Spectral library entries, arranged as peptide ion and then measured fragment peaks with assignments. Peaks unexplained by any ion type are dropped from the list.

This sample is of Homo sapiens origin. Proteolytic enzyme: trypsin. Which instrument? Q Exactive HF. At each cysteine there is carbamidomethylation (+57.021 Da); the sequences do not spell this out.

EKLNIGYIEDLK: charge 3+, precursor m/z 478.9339
837.438 = 25% [y7]
780.416 = 23% [y6]
655.380 = 7% [b6]
637.369 = 8% [b6-H2O]
617.353 = 45% [y5]
521.225 = 7% [YIED internal]
504.268 = 41% [y4]
486.260 = 15% [y4-H2O]
485.273 = 13% [b4]
468.250 = 11% [b4-NH3]
467.263 = 20% [b4-H2O]
375.225 = 17% [y3]
371.229 = 5% [b3]
358.162 = 25% [IED internal]
353.220 = 10% [b3-H2O]
260.198 = 48% [y2]
245.077 = 8% [ED internal]
243.136 = 6% [IE internal]
242.187 = 6% [y2-H2O]
240.135 = 13% [b2-H2O]
228.135 = 10% [LN internal]
221.093 = 6% [GY internal]
193.098 = 16% [GY-CO internal]
147.113 = 30% [y1]
136.076 = 100% [imm. Y]
130.087 = 11% [y1-NH3]
129.103 = 31% [y1-H2O]
Estimated confidence: secure, 99%

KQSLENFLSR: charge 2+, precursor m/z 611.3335
1093.563 = 44% [y9]
1076.534 = 16% [y9-NH3]
965.505 = 93% [y8]
878.480 = 17% [y7]
765.389 = 20% [y6]
636.344 = 16% [y5]
240.134 = 19% [b2-NH3]
239.151 = 19% [b2-H2O]
175.119 = 100% [y1]
158.093 = 32% [y1-NH3]
120.081 = 29% [imm. F]
112.087 = 14% [imm. R-NH3]
Estimated confidence: secure, 99%

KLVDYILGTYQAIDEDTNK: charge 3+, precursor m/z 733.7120
1166.652 = 6% [b10]
1033.479 = 12% [y9]
1003.582 = 21% [b9]
985.572 = 21% [b9-H2O]
905.420 = 46% [y8]
902.538 = 12% [b8]
845.518 = 15% [b7]
834.382 = 33% [y7]
721.299 = 43% [y6]
619.345 = 12% [b5]
606.273 = 16% [y5]
477.230 = 12% [y4]
456.281 = 6% [b4]
362.203 = 13% [y3]
292.129 = 14% [YQ internal]
261.157 = 13% [y2]
245.076 = 7% [DE internal]
147.113 = 8% [y1]
136.076 = 100% [imm. Y]
129.102 = 35% [y1-H2O]
Estimated confidence: secure, 99%

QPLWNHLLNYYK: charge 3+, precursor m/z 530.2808
950.509 = 9% [y7]
813.449 = 22% [y6]
759.359 = 9% [b6-NH3]
758.373 = 23% [b6-H2O]
700.367 = 27% [y5]
625.819 = 10% [y9++]
621.314 = 25% [b5-H2O]
617.307 = 14% [y9-NH3++]
587.281 = 13% [y4]
549.798 = 21% [b9-H2O++]
532.780 = 12% [y8++]
524.275 = 10% [precursor-H2O+++]
475.759 = 12% [y7++]
473.241 = 10% [y3]
436.232 = 14% [b7-H2O++]
379.690 = 21% [b6-H2O++]
310.176 = 19% [y2]
252.110 = 10% [NH internal]
209.092 = 28% [b2-NH3]
208.108 = 13% [b2-H2O]
159.092 = 38% [imm. W]
147.113 = 40% [y1]
136.076 = 100% [imm. Y]
130.086 = 29% [y1-NH3]
129.102 = 35% [y1-H2O]
110.071 = 52% [imm. H]
Estimated confidence: secure, 99%